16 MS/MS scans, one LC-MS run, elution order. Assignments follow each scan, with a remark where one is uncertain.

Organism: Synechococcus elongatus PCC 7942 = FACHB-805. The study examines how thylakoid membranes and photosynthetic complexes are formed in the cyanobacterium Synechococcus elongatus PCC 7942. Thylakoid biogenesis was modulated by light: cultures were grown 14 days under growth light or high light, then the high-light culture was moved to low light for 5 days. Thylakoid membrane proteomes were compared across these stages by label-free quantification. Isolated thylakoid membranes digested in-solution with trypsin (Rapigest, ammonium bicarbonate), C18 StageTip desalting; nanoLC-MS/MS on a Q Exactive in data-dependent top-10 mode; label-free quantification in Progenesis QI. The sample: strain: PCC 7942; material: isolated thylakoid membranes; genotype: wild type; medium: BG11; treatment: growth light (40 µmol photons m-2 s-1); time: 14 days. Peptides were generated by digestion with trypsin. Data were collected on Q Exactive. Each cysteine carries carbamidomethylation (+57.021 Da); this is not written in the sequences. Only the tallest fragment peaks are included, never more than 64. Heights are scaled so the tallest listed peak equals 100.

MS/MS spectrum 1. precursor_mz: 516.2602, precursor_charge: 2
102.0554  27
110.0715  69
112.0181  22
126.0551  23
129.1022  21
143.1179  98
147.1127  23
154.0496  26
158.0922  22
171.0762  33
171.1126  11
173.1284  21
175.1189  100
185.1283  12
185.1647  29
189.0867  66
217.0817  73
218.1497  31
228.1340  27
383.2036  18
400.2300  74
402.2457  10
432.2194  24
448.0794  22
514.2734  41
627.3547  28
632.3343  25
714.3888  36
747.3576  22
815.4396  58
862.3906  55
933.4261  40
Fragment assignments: imm(E) at 102.0554 | y1-NH3 at 158.0922 | y1 at 175.1189 | a2 at 189.0867 | b2 at 217.0817 | LN internal at 228.1340 | y3-NH3 at 383.2036 | y3 at 400.2300 | y4 at 514.2734 | y5 at 627.3547 | y6 at 714.3888 | y7 at 815.4396
Putative peptide: SETSLNPQR - 0.99
Modified residues: none
Molecular formula: C41H70N14O17
Neutral mass: 1030.506 Da

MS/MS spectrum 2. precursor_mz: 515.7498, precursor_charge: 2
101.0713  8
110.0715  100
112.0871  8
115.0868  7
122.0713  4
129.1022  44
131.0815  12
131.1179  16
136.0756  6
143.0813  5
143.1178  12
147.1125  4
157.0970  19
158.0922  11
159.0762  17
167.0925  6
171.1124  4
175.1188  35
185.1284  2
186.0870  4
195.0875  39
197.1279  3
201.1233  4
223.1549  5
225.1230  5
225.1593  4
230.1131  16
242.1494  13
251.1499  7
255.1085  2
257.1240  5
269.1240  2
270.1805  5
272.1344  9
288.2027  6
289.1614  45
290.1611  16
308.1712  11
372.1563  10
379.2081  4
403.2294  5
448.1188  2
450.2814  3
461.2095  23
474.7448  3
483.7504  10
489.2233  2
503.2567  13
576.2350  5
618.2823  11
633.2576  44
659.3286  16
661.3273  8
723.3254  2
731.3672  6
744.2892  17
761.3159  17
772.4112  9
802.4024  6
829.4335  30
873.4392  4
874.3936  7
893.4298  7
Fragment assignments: imm(Q) at 101.0713 | imm(R-NH3) at 112.0871 | a2 at 129.1022 | b2 at 157.0970 | y1-NH3 at 158.0922 | y1 at 175.1188 | b3 at 270.1805 | y2-NH3 at 272.1344 | y2 at 289.1614 | y7-H2O^2+ at 372.1563 | y4 at 461.2095 | y5 at 576.2350 | y6 at 633.2576 | y7-NH3 at 744.2892 | y7 at 761.3159 | y8 at 874.3936
Putative peptide: GVLQGDGDNR - 0.99
Modified residues: none
Molecular formula: C40H67N15O17
Neutral mass: 1029.485 Da

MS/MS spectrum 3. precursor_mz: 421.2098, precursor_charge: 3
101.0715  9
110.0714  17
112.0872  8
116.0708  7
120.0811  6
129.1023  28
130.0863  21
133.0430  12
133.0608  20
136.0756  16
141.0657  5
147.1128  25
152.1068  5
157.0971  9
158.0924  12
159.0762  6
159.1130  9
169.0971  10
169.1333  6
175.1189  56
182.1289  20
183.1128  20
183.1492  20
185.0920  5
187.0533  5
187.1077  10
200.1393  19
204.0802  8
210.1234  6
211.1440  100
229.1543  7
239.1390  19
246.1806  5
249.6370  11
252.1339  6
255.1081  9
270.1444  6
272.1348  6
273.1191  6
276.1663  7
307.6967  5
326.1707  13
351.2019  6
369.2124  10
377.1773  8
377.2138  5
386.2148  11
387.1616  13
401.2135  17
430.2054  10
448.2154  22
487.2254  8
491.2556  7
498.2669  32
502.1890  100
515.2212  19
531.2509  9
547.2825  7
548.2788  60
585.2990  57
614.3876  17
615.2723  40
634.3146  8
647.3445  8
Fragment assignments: imm(R-NH3) at 112.0872 | y1-NH3 at 158.0924 | y1 at 175.1189 | b2-NH3 at 255.1081 | b2 at 272.1348 | y2-NH3 at 273.1191 | y3 at 377.1773 | y4-H2O at 430.2054 | y4 at 448.2154 | a4 at 487.2254 | b4 at 515.2212 | y5 at 547.2825 | y6 at 634.3146
Putative peptide: DRNEISVASDR - 0.98
Modified residues: none
Molecular formula: C49H84N18O21
Neutral mass: 1260.608 Da

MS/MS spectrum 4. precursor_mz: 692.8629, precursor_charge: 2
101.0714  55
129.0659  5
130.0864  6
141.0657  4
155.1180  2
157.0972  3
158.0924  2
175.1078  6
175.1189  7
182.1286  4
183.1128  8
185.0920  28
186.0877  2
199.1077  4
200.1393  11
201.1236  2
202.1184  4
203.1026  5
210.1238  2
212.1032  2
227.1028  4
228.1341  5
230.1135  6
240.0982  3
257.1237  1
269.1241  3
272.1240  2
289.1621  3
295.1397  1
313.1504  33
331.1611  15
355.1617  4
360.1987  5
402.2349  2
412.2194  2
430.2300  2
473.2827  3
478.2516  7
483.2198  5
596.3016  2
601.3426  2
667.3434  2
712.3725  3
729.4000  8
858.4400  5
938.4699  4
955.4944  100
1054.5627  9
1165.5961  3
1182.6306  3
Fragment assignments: -
Putative peptide: no confident match
Neutral mass: 1383.711 Da

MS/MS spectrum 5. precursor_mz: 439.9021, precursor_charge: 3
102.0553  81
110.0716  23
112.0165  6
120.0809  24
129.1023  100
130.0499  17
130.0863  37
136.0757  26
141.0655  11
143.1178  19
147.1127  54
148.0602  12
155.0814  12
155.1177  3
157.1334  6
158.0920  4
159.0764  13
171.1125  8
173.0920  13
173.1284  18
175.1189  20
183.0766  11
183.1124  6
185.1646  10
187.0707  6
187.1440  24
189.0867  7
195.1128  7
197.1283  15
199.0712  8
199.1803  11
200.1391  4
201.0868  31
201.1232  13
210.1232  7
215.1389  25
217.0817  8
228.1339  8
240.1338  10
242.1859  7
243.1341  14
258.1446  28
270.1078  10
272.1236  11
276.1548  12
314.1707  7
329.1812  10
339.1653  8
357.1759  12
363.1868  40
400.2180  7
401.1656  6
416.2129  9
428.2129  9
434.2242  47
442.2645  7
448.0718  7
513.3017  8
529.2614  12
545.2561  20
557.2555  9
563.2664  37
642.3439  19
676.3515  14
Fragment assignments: imm(E) at 102.0553 | y1-H2O at 129.1023 | y1-NH3 at 130.0863 | y1 at 147.1127 | y3-H2O^2+ at 173.0920 | b2 at 242.1859 | y2-H2O at 258.1446 | AEA internal at 272.1236 | y2 at 276.1548 | AEL internal at 314.1707 | KAE internal at 329.1812 | y3 at 363.1868 | KAEA internal at 400.2180 | AEAE internal at 401.1656 | y4-H2O at 416.2129 | y4 at 434.2242 | b4 at 442.2645 | b5 at 513.3017 | y5-H2O at 545.2561 | y5 at 563.2664 | b6 at 642.3439 | y6 at 676.3515
Putative peptide: IKAEAELEASEK - 0.99
Modified residues: none
Molecular formula: C56H96N14O22
Neutral mass: 1316.684 Da

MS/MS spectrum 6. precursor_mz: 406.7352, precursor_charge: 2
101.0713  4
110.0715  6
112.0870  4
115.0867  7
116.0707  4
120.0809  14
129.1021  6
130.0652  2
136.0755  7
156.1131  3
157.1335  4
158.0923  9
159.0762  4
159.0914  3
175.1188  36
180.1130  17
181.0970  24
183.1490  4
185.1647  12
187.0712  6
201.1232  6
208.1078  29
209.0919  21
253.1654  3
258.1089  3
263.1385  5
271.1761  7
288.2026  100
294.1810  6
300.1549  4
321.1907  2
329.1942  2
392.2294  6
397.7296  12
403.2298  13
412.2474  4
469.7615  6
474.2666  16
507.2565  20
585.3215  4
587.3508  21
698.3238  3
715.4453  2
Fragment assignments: a1 at 101.0713 | imm(R-NH3) at 112.0870 | y1-NH3 at 158.0923 | AD-CO internal at 159.0762 | y1 at 175.1188 | AD internal at 187.0712 | b2-H2O at 208.1078 | b2-NH3 at 209.0919 | y2-NH3 at 271.1761 | y2 at 288.2026 | y5^2+ at 294.1810 | LAD internal at 300.1549 | b3-H2O at 321.1907 | b4-H2O at 392.2294 | prec-H2O^2+ at 397.7296 | y3 at 403.2298 | y4 at 474.2666 | b5-H2O at 507.2565 | y5 at 587.3508
Putative peptide: QPLADLR - 0.90
Modified residues: none
Molecular formula: C35H61N11O11
Neutral mass: 811.456 Da

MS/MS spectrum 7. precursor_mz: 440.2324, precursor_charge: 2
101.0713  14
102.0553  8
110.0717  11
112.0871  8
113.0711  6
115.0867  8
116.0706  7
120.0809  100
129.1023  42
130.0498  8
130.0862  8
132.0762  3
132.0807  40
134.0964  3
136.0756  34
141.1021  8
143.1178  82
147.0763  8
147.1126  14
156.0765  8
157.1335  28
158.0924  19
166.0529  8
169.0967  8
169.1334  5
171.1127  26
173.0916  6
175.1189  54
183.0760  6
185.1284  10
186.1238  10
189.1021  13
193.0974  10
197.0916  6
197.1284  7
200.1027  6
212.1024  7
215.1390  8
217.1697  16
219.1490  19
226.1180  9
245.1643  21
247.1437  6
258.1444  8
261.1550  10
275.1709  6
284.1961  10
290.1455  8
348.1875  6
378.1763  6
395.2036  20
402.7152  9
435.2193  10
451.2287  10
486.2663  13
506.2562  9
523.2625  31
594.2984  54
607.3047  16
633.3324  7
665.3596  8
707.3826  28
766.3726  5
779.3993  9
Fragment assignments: -
Putative peptide: unknown
Neutral mass: 878.450 Da
A peptide near this m/z would explain some peaks: GLLAQGYR [z=2] - b2 at 171.1127 | y1 at 175.1189 | b3 at 284.1961 | y3 at 395.2036 | y4 at 523.2625 | y5 at 594.2984 | y6 at 707.3826

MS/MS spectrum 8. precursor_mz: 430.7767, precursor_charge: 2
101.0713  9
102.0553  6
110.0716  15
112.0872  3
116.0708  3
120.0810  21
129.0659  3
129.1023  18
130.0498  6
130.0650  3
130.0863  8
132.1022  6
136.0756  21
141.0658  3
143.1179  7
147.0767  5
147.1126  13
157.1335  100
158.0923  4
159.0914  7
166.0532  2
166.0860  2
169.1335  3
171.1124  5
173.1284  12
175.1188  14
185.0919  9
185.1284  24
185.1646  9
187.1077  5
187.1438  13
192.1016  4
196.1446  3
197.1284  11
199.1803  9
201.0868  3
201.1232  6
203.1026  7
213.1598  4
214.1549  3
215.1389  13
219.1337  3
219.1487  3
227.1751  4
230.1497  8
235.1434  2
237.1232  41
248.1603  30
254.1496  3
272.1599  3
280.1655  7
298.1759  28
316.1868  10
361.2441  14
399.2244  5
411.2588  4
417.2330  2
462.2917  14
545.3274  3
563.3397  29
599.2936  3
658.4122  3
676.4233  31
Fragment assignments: y1-H2O at 129.1023 | y1-NH3 at 130.0863 | y1 at 147.1126 | a2 at 157.1335 | TT-H2O internal at 185.0919 | b2 at 185.1284 | IT-CO internal at 187.1438 | IT-H2O internal at 197.1284 | LI-CO internal at 199.1803 | TT internal at 203.1026 | IT internal at 215.1389 | LI internal at 227.1751 | y2-H2O at 230.1497 | y2 at 248.1603 | ITT-H2O internal at 298.1759 | ITT internal at 316.1868 | y3 at 361.2441 | TTLT internal at 417.2330 | y4 at 462.2917 | y5-H2O at 545.3274 | y5 at 563.3397 | y6-H2O at 658.4122 | y6 at 676.4233
Putative peptide: ALITTLTK - 0.98
Modified residues: none
Molecular formula: C39H73N9O12
Neutral mass: 859.539 Da

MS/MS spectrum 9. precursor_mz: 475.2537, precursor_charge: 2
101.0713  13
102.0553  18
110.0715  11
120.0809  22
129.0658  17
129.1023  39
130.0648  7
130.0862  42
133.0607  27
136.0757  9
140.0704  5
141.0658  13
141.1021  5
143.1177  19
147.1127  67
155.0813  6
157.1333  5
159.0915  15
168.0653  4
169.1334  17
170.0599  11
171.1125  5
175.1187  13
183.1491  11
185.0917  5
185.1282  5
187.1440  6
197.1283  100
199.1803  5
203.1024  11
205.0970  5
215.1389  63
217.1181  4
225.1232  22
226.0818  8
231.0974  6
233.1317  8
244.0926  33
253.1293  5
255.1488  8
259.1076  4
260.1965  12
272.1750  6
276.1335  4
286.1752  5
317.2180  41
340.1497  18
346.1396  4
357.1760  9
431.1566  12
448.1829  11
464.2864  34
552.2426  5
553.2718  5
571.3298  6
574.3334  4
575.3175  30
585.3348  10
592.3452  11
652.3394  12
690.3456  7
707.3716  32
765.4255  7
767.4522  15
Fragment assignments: imm(Q) at 101.0713 | a1 at 102.0553 | imm(F) at 120.0809 | y1-H2O at 129.1023 | y1-NH3 at 130.0862 | GI-CO internal at 143.1177 | y1 at 147.1127 | GI internal at 171.1125 | FG internal at 205.0970 | a2 at 215.1389 | b2-H2O at 225.1232 | DQ internal at 244.0926 | y2 at 260.1965 | QF internal at 276.1335 | y3 at 317.2180 | b3-H2O at 340.1497 | LDQ internal at 357.1760 | DQFG internal at 448.1829 | y4 at 464.2864 | y5-NH3 at 575.3175 | y5 at 592.3452 | y6-NH3 at 690.3456 | y6 at 707.3716
Putative peptide: ELDQFGIK - 0.98
Modified residues: none
Molecular formula: C43H68N10O14
Neutral mass: 948.493 Da

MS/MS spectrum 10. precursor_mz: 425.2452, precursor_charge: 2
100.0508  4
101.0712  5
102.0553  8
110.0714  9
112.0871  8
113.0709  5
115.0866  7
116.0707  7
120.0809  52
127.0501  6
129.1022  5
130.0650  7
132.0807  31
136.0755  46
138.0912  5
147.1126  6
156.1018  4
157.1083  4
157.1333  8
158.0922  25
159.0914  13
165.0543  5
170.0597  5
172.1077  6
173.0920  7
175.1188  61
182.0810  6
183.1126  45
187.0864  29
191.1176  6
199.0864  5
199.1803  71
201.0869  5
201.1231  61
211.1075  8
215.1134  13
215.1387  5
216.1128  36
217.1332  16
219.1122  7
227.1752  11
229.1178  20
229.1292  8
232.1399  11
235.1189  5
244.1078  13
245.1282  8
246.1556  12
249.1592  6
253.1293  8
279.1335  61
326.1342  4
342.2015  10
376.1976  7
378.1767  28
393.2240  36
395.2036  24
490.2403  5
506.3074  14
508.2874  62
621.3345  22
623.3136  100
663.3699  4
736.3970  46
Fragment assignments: -
Putative peptide: no peptide assigned
Neutral mass: 848.476 Da

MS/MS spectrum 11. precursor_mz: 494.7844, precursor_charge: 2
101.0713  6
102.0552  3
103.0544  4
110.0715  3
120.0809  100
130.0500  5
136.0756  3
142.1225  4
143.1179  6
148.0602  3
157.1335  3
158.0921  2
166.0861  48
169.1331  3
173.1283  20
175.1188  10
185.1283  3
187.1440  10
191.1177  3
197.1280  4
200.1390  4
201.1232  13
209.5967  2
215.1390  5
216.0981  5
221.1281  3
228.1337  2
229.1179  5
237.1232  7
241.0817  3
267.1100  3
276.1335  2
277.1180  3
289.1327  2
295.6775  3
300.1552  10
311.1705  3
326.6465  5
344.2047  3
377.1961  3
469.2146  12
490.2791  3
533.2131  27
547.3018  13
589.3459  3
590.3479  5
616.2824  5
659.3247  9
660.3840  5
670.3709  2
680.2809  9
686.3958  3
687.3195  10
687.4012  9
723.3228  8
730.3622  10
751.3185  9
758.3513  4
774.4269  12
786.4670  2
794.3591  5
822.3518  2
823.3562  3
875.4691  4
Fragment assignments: y1-NH3 at 158.0921 | y1 at 175.1188 | a2 at 187.1440 | b2-H2O at 197.1280 | b2 at 215.1390 | y2-NH3 at 289.1327 | b3-H2O at 311.1705 | y3 at 377.1961 | y4 at 490.2791 | y5 at 547.3018 | y6 at 660.3840 | y7 at 774.4269 | y8 at 875.4691
Putative peptide: LTNLGLAMR - 0.99
Modified residues: none
Molecular formula: C42H77N13O12S
Neutral mass: 987.554 Da

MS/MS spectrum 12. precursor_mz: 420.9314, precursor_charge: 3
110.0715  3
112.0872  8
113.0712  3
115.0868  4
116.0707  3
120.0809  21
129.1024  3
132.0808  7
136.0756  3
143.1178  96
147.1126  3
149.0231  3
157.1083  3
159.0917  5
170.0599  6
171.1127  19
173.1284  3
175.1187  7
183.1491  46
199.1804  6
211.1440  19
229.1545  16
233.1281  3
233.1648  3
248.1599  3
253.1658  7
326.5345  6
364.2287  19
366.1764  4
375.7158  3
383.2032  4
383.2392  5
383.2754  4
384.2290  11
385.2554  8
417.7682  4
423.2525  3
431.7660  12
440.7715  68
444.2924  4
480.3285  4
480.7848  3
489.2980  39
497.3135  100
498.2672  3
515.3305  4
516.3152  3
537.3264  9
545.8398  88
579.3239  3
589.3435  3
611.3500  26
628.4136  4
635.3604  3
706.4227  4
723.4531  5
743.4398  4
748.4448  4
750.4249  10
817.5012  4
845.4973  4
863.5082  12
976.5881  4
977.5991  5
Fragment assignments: -
Putative peptide: no reliable match
Neutral mass: 1259.772 Da

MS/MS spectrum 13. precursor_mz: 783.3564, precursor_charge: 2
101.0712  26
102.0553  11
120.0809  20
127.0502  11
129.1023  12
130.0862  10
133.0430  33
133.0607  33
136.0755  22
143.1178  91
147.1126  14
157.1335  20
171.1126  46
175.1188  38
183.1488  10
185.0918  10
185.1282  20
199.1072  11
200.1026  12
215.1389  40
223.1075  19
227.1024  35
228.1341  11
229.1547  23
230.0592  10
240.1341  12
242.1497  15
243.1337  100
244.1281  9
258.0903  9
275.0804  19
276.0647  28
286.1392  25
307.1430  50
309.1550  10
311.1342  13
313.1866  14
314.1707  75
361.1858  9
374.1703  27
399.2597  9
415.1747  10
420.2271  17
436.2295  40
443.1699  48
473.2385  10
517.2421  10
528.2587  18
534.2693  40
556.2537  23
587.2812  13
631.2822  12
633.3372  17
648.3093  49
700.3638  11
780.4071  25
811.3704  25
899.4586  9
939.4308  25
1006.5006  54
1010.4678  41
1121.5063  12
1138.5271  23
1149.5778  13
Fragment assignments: imm(E) at 102.0553 | imm(F) at 120.0809 | y1-H2O at 129.1023 | y1-NH3 at 130.0862 | imm(C(cam)) at 133.0430 | a2 at 143.1178 | y1 at 147.1126 | b2 at 171.1126 | b3 at 286.1392 | y2 at 307.1430 | FVN internal at 361.1858 | PEF internal at 374.1703 | y3 at 420.2271 | PEFV internal at 473.2385 | y4-NH3 at 517.2421 | y4 at 534.2693 | PEFVN internal at 587.2812 | y5 at 633.3372 | PEFVNL internal at 700.3638 | y6 at 780.4071 | y8 at 1006.5006
Putative peptide: GIDCNPEFVNLCK - 0.99
Modified residues: only the fixed ones
Molecular formula: C66H104N18O22S2
Neutral mass: 1564.698 Da

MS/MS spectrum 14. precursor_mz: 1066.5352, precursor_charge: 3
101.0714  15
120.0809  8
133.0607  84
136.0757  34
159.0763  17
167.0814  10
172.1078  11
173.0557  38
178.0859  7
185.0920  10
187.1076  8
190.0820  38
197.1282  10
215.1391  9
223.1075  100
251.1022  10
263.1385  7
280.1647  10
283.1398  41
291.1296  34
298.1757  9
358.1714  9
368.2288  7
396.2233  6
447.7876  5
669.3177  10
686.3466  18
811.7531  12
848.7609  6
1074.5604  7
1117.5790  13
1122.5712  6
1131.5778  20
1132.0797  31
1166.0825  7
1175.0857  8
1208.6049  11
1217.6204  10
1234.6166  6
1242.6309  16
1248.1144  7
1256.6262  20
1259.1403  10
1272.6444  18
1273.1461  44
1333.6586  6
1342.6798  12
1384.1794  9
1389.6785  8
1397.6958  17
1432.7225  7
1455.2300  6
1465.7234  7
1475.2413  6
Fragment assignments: -
Putative peptide: unknown
Neutral mass: 3196.584 Da

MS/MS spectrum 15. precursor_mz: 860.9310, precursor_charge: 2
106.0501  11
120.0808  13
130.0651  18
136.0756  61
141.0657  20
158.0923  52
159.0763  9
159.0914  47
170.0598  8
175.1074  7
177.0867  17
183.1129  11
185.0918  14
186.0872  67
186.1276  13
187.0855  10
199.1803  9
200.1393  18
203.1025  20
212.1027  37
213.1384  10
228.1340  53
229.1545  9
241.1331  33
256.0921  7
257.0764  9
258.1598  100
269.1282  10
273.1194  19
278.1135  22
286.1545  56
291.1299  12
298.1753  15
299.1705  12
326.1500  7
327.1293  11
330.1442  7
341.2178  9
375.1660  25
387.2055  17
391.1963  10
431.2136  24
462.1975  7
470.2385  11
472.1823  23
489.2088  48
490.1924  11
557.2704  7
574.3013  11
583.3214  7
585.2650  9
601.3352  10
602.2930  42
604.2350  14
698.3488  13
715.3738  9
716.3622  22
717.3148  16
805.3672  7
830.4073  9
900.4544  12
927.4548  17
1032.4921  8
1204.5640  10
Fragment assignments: -
Putative peptide: unidentified
Neutral mass: 1719.847 Da

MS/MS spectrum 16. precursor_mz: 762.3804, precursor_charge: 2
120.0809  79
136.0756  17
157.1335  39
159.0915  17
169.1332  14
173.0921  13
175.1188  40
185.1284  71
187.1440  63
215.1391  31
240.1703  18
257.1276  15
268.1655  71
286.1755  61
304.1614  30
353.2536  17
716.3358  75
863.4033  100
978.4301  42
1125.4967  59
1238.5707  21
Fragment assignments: -
Putative peptide: unassigned
Neutral mass: 1522.746 Da